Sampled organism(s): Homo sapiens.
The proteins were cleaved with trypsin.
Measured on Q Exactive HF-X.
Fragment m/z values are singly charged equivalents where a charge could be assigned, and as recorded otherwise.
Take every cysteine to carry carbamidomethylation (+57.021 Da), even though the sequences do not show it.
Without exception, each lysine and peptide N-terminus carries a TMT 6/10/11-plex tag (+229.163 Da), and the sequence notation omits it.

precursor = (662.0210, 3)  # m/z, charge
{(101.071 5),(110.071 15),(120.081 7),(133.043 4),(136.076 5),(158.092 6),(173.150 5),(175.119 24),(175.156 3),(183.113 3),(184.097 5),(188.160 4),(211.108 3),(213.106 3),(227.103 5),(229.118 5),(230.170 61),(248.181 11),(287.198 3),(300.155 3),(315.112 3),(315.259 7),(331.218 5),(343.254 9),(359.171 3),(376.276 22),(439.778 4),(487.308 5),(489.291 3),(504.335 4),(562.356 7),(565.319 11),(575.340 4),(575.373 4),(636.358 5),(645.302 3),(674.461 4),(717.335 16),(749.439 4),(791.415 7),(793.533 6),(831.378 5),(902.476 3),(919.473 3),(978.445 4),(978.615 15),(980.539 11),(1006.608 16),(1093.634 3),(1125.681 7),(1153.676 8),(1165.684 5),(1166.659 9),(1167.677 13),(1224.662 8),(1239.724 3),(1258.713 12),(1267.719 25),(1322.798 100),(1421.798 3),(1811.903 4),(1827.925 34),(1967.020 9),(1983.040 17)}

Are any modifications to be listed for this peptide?
None to report.

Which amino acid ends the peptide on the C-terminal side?
Arginine, symbol R.

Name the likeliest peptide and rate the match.
1. KSFGQFNPGCVER 99%

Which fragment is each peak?
imm Q 101.071 | imm F 120.081 | imm C(cam) 133.043 | y1-17 158.092 | y1 175.119 | intact tag 230.170 | internal-PGC 315.112 | y6^2 359.171 | b4^2 439.778 | b2 674.461 | y6 717.335 | b10^2 791.415 | a3 793.533 | y7 831.378 | y8 978.445 | a5 978.615 | b5 1006.608 | a6 1125.681 | b6 1153.676 | a7 1239.724 | b7 1267.719 | b9 1421.798

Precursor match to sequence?
The computed m/z is 662.0207; the error is therefore +0.5 ppm.

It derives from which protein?
RNA-binding protein 47 (RBM47, A0AV96), residues 264 to 276.

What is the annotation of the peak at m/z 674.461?
Peak at m/z 674.461, assigned b2: the first 2 residues (KS), charge 1+.

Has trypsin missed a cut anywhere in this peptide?
1, located after K1.